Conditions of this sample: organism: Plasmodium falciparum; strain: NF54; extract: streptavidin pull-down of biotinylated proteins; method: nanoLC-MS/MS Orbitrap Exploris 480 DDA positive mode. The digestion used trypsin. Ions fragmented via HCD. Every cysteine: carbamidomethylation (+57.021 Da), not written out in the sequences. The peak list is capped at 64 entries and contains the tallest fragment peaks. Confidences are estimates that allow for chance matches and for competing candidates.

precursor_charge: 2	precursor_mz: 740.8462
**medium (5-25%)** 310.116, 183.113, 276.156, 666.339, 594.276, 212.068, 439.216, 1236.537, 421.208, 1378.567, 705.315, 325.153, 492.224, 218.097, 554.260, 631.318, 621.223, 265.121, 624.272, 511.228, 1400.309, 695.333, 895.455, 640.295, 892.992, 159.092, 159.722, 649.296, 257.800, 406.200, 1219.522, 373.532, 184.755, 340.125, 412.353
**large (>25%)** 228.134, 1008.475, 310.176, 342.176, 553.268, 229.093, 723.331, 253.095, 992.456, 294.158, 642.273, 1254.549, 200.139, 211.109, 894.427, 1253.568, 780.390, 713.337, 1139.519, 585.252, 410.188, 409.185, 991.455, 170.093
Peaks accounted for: 310.18: y2 | 439.22: y3 | 553.27: y4 | 666.34: y5 | 780.39: y6 | 894.43: y7 | 1008.48: y8 | 1139.52: y9 | 1253.57: y10 | 228.13: b2 | 342.18: b3 | 421.21: y3-H2O | 991.46: y8-NH3 | 1236.54: y10-NH3 | 211.11: b2-NH3 | 325.15: b3-NH3 | 200.14: a2 | 229.09: int. NN
Rank 1: LNNMNNNINEYK
Confidence: 99%
Elemental formula: C61H97N19O22S; Theoretical neutral mass: 1479.6776 Da; Precursor error: +0.1 ppm; Matched intensity: 46%; Bond coverage: 9 of 11; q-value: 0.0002; Stretches of unproven order: L1-N2, Y11-K12